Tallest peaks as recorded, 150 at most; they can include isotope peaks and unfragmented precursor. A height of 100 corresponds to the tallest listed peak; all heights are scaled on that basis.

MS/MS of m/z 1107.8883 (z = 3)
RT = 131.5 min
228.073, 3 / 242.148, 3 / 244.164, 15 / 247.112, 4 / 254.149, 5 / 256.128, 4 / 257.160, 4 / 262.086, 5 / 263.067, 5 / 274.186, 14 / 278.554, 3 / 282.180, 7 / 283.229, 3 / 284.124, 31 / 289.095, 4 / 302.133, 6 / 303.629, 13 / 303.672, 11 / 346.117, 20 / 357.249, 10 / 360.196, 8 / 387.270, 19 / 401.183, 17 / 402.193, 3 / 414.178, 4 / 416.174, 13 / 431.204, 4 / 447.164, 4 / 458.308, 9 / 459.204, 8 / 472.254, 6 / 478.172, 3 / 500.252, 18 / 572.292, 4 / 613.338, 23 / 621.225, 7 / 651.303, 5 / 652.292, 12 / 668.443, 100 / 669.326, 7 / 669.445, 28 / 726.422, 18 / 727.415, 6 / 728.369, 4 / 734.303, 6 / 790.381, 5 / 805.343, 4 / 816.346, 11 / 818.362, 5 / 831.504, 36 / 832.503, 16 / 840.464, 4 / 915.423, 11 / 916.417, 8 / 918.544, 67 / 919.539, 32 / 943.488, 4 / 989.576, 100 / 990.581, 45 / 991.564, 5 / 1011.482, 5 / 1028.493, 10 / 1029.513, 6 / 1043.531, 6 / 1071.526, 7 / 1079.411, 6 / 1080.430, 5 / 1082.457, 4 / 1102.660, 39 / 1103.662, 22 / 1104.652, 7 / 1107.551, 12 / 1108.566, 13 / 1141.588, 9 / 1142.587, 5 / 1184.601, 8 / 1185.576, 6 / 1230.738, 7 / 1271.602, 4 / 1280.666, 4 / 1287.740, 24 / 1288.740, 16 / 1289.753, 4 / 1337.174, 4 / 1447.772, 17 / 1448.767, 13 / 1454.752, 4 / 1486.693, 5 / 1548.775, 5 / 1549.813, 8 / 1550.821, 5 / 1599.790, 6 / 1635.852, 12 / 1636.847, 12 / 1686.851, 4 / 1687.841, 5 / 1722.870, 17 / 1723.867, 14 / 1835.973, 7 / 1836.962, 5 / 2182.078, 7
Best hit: DSVNPGVM(+15.99)VLLGC(+57.02)GALSSTC(+57.02)GQLASYPLALVR
Posterior probability: 99%
Also possible: none close
Formula: C142H237N39O46S3
Calculated monoisotopic mass: 3320.6567 Da
Precursor mass error: -4.1 ppm
Protein's organism: Homo sapiens
Neutral mass: 3320.643 Da
Order not fixed by the main ion series: D1-V3, P5-V7, G12-A15, S18-T19, P27-L28, V31-R32
Fragment assignments: 274.186 y(2); 387.270 y(3); 458.308 y(4); 668.443 y(6); 831.504 y(7); 918.544 y(8); 989.576 y(9); 1102.660 y(10); 1230.738 y(11); 1287.740 y(12); 1447.772 y(13); 1635.852 y(15); 1722.870 y(16); 1835.973 y(17); 302.133 b(3); 416.174 b(4); 669.326 b(7); 816.346 b(8); 915.423 b(9); 1028.493 b(10); 1141.588 b(11); 1486.693 b(15); 1599.790 b(16); 257.160 y(2)-NH3; 284.124 b(3)-H2O; 651.303 b(7)-H2O; 652.292 b(7)-NH3; 1011.482 b(10)-NH3; 242.148 QL internal; 247.112 VM(+15.99) internal; 254.149 PGV internal; 262.086 TC(+57.02) internal; 282.180 PLA internal; 289.095 C(+57.02)GA internal; 346.117 C(+57.02)GQ internal; 360.196 M(+15.99)VL internal; 401.183 PGVM(+15.99) internal; 447.164 TC(+57.02)GQ internal; 459.204 C(+57.02)GQL internal; 500.252 PGVM(+15.99)V internal; 613.338 PGVM(+15.99)VL internal; 669.445 y(6) isotope; 832.503 y(7) isotope; 990.581 y(9) isotope; 1103.662 y(10) isotope; 1142.587 b(11) isotope; 1288.740 y(12) isotope; 1289.753 y(12) 2nd isotope; 1448.767 y(13) isotope; 1636.847 y(15) isotope; 1723.867 y(16) isotope; 1836.962 y(17) isotope

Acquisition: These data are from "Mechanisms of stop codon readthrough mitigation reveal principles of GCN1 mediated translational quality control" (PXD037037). The study covers Caenorhabditis elegans and Homo sapiens. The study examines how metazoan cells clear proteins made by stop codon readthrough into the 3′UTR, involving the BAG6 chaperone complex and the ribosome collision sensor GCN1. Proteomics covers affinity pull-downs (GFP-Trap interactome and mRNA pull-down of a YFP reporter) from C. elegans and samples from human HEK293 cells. The digest was prepared with trypsin. Instrument used: Q Exactive HF. Fragmentation used: HCD.